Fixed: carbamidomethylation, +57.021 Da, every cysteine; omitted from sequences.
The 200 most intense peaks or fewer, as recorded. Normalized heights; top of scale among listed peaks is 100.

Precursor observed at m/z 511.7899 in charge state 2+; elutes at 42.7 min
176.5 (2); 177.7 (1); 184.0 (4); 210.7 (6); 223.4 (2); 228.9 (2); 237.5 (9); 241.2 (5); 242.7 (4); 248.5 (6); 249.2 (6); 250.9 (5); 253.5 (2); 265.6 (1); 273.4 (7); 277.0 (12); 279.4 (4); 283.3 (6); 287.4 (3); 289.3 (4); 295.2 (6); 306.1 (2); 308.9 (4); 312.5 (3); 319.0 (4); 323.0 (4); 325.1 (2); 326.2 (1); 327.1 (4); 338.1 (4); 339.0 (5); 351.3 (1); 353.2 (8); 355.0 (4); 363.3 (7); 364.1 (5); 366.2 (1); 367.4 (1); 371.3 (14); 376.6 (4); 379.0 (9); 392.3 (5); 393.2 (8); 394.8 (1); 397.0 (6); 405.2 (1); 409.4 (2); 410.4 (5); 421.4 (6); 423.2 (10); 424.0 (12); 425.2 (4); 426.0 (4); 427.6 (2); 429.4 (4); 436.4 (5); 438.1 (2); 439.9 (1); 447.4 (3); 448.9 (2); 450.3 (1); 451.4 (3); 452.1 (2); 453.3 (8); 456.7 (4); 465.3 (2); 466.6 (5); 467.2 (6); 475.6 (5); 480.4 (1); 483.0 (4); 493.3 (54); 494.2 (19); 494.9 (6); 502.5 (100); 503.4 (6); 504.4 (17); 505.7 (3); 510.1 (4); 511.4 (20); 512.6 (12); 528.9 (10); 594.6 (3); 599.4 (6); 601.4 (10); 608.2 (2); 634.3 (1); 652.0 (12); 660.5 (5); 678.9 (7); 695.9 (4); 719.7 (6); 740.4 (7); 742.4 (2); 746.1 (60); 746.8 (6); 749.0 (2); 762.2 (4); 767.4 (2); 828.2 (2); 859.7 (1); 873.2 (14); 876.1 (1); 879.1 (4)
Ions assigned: y3 (371.3); y6 (746.1); b2 (277.0); b3 (424.0); b5 (652.0); b6 (749.0); parent-H2O++ (502.5)
Assignment: YLFDLPVR
Reliability: very high
Formula: C50H75N11O12 | Mass error: +5.5 ppm | Matched intensity: 29% | Bond coverage: 4 of 7 | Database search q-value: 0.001 | Protein match: H+/Cl-antiporter ClcA (C8U37_10621, A0A2T5IM41) | Position in protein: 437-444 | Organism: Trichococcus patagoniensis

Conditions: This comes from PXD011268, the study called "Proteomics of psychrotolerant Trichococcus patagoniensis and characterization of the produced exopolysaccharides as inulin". The sample was sourced from Trichococcus patagoniensis. Experimental condition: strain: DSM 18806T; material: cells; treatment: growth at 0 °C; extract: French press lysate, in-gel tryptic digest; fraction: gel slice c. enzyme=trypsin. Peptides were fragmented with CID and the spectra were recorded on LTQ Orbitrap. Fragment masses are of low resolution, good to about 0.5 m/z.